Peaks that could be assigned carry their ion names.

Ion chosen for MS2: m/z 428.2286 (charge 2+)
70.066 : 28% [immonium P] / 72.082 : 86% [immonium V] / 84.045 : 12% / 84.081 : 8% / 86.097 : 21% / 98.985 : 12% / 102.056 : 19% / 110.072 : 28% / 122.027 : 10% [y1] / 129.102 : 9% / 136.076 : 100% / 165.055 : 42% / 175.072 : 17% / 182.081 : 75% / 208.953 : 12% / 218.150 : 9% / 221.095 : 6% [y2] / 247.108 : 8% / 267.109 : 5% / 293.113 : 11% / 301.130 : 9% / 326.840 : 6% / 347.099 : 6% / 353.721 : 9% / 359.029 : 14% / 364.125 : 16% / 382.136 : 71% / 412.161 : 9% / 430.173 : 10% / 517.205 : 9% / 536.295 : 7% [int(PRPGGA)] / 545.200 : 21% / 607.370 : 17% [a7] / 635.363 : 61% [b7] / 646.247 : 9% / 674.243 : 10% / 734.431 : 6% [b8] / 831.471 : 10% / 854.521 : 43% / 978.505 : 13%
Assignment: VPRPGGAVC
Conf.: fairly high
Chemical formula: C36H62N12O10S
Explained intensity: 25%
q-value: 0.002
Precursor neutral mass: 854.443 Da

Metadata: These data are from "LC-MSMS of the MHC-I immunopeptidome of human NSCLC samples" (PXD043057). Sample from Homo sapiens. Sample preparation did not include digestion with a protease. Acquired on orbitrap.